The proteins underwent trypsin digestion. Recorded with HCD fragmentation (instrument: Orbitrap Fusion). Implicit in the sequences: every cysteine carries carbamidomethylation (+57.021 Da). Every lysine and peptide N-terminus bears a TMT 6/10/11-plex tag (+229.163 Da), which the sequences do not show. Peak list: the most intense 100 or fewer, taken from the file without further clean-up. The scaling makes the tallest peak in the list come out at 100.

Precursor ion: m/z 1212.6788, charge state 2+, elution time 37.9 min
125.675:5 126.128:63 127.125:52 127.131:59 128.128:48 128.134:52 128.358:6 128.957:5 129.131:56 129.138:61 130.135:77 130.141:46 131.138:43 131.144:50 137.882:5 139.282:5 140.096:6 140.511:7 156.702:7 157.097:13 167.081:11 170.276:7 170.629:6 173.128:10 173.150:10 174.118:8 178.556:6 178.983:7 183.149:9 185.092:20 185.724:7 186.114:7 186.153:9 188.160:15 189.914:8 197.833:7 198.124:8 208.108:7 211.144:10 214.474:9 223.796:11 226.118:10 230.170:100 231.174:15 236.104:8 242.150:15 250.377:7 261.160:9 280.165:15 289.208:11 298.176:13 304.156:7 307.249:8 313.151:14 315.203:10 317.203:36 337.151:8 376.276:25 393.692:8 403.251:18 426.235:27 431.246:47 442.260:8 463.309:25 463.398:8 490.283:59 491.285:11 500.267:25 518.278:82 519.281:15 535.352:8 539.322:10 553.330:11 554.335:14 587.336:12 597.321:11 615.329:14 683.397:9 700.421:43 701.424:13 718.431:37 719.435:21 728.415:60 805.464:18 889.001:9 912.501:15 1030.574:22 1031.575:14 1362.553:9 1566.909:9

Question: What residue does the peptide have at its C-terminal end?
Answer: It is lysine (K).

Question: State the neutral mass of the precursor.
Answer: Neutral mass: 2423.343 Da; formula: (m/z − 1.00728) × 2.

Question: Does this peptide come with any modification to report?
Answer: Nope.

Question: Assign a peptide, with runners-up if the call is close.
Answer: SNSPLPSIQLQPQSPSASK, near certain, 99%

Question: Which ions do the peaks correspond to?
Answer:
intact tag 230.170
b(3) 518.278
tag reporter 130.135
tag reporter 126.128
tag reporter 129.138
b(5) 728.415
tag reporter 127.131
a(3) 490.283
tag reporter 129.131
tag reporter 128.134
tag reporter 127.125
tag reporter 131.144
tag reporter 128.128
b(2) 431.246
tag reporter 130.141
y(5)-H2O 700.421
tag reporter 131.138
y(5) 718.431
b(1) 317.203
int(PSIQ) 426.235
y(1) 376.276
y(2) 463.309
b(3)-H2O 500.267
y(8) 1030.574
y(5) isotope 719.435
int(SP) 185.092
y(6) 805.464
a(2) 403.251
intact tag isotope 231.174
b(7) 912.501
b(3) isotope 519.281
int(SPL-H2O) 280.165
int(IQ) 242.150
int(PQS) 313.151
y(8) isotope 1031.575
b(4) 615.329
int(SPL) 298.176
y(5)-H2O isotope 701.424
int(SP-CO) 157.097
a(4) 587.336
a(3) isotope 491.285
a(1) 289.208
int(SP-H2O) 167.081
b(4)-H2O 597.321
int(PSIQL) 539.322
int(QP) 226.118
int(PL) 211.144
int(PL-CO) 183.149
int(QP-CO) 198.124

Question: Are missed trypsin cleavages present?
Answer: It has none.

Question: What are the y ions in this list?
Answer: y1, y2, y5, y6 and y8.